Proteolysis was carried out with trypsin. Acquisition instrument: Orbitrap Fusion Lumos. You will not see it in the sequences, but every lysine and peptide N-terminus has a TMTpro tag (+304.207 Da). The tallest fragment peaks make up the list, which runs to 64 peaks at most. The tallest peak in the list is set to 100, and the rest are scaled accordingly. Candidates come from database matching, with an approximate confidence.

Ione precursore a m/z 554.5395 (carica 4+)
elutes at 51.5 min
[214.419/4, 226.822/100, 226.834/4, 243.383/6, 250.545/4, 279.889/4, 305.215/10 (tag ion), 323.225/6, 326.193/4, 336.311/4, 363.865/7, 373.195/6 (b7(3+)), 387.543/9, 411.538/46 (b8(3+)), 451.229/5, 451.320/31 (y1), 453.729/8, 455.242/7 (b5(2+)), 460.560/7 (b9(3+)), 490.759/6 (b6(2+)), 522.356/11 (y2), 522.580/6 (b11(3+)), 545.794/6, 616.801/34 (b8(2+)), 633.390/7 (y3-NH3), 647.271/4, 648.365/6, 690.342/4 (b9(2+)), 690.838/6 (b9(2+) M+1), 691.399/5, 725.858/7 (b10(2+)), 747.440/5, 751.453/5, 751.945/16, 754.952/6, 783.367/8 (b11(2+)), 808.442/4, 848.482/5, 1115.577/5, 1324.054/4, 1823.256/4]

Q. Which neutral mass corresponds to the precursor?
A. Neutral mass = 4 × (m/z − 1.00728) = 2214.129 Da.

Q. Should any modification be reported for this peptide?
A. None to report.

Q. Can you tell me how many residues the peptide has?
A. The peptide has 14 residues.

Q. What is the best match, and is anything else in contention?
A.
- GERFDAHDFADQAK [99%]

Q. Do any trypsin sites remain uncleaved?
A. 1 left uncut: after R3.

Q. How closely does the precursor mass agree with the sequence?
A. The calculated m/z is 554.5401, so the error is -1.2 ppm.

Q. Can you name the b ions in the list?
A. b5, b6, b7, b8, b9, b10 and b11.

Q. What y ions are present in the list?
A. y1 and y2.